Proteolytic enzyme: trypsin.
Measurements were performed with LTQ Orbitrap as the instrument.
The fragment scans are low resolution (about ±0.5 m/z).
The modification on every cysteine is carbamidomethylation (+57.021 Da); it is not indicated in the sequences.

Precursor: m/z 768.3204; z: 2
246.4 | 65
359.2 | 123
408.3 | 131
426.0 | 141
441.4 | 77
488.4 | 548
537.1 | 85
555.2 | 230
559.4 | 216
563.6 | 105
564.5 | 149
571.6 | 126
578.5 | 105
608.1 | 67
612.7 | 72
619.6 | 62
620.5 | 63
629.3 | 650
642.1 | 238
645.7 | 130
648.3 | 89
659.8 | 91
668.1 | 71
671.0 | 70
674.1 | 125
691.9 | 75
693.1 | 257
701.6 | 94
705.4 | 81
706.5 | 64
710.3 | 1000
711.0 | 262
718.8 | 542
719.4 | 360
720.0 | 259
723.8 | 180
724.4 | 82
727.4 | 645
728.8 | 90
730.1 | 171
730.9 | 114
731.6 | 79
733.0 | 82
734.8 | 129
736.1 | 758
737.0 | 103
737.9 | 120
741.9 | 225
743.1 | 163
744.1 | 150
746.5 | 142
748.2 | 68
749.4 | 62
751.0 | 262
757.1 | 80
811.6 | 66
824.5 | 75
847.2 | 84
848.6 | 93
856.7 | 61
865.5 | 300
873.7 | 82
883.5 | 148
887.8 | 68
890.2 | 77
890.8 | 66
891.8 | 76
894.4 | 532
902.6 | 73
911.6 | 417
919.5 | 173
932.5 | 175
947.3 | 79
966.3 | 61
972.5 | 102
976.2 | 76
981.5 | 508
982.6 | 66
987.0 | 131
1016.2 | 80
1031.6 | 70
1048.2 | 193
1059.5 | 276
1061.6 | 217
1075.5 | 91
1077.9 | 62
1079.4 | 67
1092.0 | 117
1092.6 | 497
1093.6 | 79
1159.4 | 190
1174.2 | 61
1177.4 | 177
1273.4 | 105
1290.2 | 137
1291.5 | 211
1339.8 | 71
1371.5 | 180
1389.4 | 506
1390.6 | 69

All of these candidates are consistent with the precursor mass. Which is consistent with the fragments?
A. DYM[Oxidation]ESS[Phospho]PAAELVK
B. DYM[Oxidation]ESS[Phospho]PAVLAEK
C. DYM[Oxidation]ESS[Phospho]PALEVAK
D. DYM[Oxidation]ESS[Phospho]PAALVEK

A.

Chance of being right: 0.98
Fragment matches:
y3 359.2
b3 426.0
y4 488.4
b4-H2O 537.1
b4 555.2
y5 559.4
y11 2+ 629.3
b5 642.1
y12 2+ 711.0
precursor-H3PO4 2+ 719.4
y7 727.4
y9-H3PO4 883.5
y8 894.4
y9 981.5
y9 isotope 982.6
b9 1048.2
b10-H3PO4 1079.4
b10-H2O 1159.4
b10 1177.4
b12-H3PO4 1291.5
b12-H2O 1371.5
b12 1389.4
b12 isotope 1390.6